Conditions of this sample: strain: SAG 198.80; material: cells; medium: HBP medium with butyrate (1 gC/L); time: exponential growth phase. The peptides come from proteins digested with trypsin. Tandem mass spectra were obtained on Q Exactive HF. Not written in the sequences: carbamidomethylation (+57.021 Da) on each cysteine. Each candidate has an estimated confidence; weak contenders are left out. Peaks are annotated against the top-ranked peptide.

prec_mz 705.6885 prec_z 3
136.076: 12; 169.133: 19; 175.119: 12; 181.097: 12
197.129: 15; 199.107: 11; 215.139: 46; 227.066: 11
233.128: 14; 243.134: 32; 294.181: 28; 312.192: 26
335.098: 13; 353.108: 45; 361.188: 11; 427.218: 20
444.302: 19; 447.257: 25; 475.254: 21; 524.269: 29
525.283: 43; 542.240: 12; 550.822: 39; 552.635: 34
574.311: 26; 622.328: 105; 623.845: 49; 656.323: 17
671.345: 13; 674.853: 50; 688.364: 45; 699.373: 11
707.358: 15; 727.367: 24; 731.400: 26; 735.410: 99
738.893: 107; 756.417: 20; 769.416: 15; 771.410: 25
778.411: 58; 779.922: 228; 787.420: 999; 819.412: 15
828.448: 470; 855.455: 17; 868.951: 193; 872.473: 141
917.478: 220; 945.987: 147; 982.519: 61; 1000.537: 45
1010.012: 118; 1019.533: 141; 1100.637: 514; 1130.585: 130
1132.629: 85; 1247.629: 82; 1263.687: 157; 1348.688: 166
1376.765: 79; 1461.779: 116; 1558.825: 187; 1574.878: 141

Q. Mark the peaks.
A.
175.119,y_1+
622.328,y_5+
735.410,y_6+
872.473,y_7+
1019.533,y_8+
1132.629,y_9+
1247.629,y_10+
1348.688,y_11+
674.853,y_11++
1461.779,y_12+
731.400,y_12++
1558.825,y_13+
779.922,y_13++
828.448,y_14++
855.455,y_7-NH3+
771.410,y_13-NH3++
227.066,b_2-H2O+
294.181,int(PLT-H2O)
312.192,int(PLT)
427.218,int(PLTD)
524.269,int(PPLTD)
136.076,imm. Y

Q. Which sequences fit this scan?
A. EDGSAPPLTDLFHIGQYVR 99%

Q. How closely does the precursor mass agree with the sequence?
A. Computed m/z 705.6884, giving +0.2 ppm error.

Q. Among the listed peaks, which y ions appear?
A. y1, y5, y6, y7, y8, y9, y10, y11, y12, y13 and y14.